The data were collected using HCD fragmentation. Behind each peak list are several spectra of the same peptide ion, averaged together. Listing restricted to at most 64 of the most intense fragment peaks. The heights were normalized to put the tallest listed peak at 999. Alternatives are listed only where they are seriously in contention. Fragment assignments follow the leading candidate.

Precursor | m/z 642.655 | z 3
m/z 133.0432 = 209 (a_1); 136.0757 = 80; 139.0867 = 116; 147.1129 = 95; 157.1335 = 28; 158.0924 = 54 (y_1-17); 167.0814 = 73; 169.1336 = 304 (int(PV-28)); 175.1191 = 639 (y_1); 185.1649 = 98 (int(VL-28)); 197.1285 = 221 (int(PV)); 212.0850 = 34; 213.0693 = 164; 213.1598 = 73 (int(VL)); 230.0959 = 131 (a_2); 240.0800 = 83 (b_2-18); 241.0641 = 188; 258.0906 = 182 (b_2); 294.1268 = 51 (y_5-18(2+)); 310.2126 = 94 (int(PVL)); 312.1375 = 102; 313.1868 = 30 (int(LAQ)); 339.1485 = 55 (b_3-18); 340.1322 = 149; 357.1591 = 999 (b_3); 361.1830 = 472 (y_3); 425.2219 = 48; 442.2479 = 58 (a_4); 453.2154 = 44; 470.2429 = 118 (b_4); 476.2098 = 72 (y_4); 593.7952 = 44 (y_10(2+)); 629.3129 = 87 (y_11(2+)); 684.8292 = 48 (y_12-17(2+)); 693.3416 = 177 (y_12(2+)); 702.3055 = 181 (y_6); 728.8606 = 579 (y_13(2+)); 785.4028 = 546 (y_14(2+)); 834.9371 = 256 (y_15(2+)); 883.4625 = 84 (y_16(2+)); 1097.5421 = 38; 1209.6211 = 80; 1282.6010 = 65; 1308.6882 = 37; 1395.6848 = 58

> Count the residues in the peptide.
17 amino acid residues.

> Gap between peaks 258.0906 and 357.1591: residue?
Observed 99.0685, residue mass 99.0684, matched to valine (V).

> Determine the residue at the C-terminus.
Arginine, written R.

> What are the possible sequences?
C(+57.02)PVLAQANTLRPEDADR
Estimated confidence: high, 99%
Other contenders: none

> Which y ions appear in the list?
y1, y3, y4, y6, y10, y11, y12, y13, y14, y15 and y16.

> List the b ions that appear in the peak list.
b2, b3 and b4.

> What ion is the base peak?
At m/z 357.1591 the ion is b_3, which denotes the first 3 residues (CPV), charge 1+.

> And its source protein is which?
Exodeoxyribonuclease I (sbcB, P04995), residues 306 to 322.